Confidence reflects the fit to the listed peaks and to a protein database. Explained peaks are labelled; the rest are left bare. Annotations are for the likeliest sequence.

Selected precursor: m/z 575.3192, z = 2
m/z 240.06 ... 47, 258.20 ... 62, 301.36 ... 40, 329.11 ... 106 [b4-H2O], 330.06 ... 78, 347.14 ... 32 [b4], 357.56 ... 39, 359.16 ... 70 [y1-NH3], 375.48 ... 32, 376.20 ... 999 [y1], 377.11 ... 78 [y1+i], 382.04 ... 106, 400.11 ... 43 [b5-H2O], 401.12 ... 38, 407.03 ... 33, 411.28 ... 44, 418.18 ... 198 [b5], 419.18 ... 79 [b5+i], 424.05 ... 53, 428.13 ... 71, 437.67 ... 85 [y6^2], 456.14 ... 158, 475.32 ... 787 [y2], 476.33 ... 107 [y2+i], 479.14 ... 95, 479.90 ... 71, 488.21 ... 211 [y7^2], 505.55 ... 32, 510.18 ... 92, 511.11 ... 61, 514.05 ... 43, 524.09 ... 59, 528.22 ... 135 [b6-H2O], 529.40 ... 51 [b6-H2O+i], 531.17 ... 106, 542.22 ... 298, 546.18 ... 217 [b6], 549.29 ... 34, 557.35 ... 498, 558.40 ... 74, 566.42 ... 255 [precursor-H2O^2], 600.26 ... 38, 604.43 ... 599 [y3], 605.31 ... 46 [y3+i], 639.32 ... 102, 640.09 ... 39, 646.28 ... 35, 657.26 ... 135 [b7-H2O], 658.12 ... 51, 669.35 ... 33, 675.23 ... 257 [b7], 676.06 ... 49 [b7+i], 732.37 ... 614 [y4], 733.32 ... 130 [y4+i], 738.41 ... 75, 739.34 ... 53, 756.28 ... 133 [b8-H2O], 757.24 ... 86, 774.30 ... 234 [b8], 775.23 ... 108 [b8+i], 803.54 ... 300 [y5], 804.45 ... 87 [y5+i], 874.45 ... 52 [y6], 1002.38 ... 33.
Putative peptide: SSTAAQEVK(tmt), probability 99%
Mods: a TMT 6/10/11-plex tag on K9 | Elemental formula: C45[13C]4H85N12[15N]O18 | Error: -0.1 ppm | Share of listed intensity explained: 69% | Bonds covered: 7 of 8 | Protein: Protein RCC2 (RCC2, Q9P258) | Residues the ladder does not order: none

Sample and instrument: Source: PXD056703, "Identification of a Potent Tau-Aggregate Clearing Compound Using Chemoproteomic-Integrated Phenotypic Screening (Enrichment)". This sample is of Homo sapiens origin. Chemoproteomic target identification for a tau-aggregate clearing compound: SH-SY5Y cells were treated with photoaffinity/alkyne probe compounds with or without excess competitor compound, and probe-labelled proteins were enriched and quantified by TMT multiplexing. The study aims to find the protein targets (e.g. ER thioredoxin-domain proteins) that mediate tau aggregate clearance. Conditions of this sample: strain: SH-SY5Y; material: cell lysate; extract: streptavidin enrichment of probe-labelled proteins. Digested with trypsin. Fragmentation was carried out by CID, with Orbitrap Fusion Lumos as the instrument. Low-resolution MS/MS; allow 0.5 m/z on fragment masses.